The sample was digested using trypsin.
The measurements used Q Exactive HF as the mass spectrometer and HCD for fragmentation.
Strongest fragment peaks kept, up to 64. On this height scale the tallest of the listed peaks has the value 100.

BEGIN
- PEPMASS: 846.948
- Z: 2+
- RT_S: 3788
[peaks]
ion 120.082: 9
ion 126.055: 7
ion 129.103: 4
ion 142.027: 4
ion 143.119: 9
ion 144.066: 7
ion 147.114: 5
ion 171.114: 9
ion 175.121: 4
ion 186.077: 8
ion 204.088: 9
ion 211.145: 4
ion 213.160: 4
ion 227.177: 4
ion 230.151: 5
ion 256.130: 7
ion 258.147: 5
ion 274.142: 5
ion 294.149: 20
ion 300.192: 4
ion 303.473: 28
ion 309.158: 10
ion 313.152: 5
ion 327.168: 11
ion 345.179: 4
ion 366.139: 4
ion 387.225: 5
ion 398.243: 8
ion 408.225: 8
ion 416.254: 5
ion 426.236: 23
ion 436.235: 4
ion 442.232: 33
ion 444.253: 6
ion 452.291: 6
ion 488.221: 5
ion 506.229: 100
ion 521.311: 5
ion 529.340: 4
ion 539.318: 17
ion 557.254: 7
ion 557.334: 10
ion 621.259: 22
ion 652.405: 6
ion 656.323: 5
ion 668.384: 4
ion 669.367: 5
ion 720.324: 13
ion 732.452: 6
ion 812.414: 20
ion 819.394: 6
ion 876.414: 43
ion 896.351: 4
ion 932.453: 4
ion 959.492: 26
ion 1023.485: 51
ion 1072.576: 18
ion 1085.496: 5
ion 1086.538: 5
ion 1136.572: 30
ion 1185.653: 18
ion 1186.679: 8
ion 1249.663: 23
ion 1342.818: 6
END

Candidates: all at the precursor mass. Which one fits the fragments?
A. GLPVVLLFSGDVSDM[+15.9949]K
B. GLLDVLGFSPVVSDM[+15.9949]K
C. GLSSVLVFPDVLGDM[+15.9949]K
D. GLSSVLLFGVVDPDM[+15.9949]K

D fits best.

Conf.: 99%
Interpreted peaks: 120.082 (immonium F) | 129.103 (y_1-H2O) | 143.119 (a_2) | 147.114 (y_1) | 171.114 (b_2) | 213.160 (int. VL) | 227.177 (int. LL) | 230.151 (a_3) | 256.130 (int. SSV-H2O) | 258.147 (b_3) | 274.142 (int. SSV) | 294.149 (y_2) | 300.192 (int. SVL) | 327.168 (b_4-H2O) | 345.179 (b_4) | 387.225 (int. LSSV) | 416.254 (a_5) | 426.236 (b_5-H2O) | 442.232 (y_4-CH4SO) | 444.253 (b_5) | 488.221 (y_4-H2O) | 506.229 (y_4) | 529.340 (a_6) | 539.318 (b_6-H2O) | 557.334 (b_6) | 621.259 (y_5) | 652.405 (b_7-H2O) | 720.324 (y_6) | 812.414 (y_8-CH4SO) | 819.394 (y_7) | 876.414 (y_8) | 959.492 (y_9-CH4SO) | 1023.485 (y_9) | 1072.576 (y_10-CH4SO) | 1136.572 (y_10) | 1185.653 (y_11-CH4SO) | 1249.663 (y_11)